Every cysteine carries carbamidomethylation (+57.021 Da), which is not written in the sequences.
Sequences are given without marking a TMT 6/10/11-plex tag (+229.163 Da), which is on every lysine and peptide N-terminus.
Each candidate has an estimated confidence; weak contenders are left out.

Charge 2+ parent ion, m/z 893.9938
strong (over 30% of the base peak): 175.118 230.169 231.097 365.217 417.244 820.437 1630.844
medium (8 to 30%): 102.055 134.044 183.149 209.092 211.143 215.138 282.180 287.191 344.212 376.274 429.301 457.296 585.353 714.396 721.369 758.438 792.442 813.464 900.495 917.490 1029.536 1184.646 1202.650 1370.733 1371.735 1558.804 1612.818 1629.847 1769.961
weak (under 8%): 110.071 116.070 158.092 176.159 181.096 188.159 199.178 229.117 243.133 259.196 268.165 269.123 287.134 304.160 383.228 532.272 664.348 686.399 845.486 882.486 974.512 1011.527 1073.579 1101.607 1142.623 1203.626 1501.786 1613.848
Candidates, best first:
1. GGLQEVSELLDLER - 99%
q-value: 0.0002; From protein: poly(A)-specific ribonuclease (NEMVEDRAFT_v1g189578, A7SGF4); Position in protein: 204-217; Species: Nematostella vectensis; Precursor neutral mass: 1785.973 Da; Order not fixed by the main ion series: none
Marked peaks: [(175.12, "y1"), (304.16, "y2"), (417.24, "y3"), (532.27, "y4"), (758.44, "y6"), (974.51, "y8"), (1073.58, "y9"), (287.19, "b1"), (344.21, "b2"), (457.30, "b3"), (585.35, "b4"), (714.40, "b5"), (813.46, "b6"), (900.50, "b7"), (1029.54, "b8"), (1142.62, "b9"), (1370.73, "b11"), (158.09, "y1-NH3"), (287.13, "y2-NH3"), (882.49, "b7-H2O"), (1011.53, "b8-H2O"), (259.20, "a1"), (429.30, "a3"), (686.40, "a5"), (102.06, "immonium E"), (230.17, "cleaved tag")]

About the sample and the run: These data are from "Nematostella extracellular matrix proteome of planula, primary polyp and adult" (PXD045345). Species of origin: Nematostella vectensis. Sample conditions: material: decellularized mesoglea (extracellular matrix). enzyme=trypsin. Mass spectrometer: Q Exactive.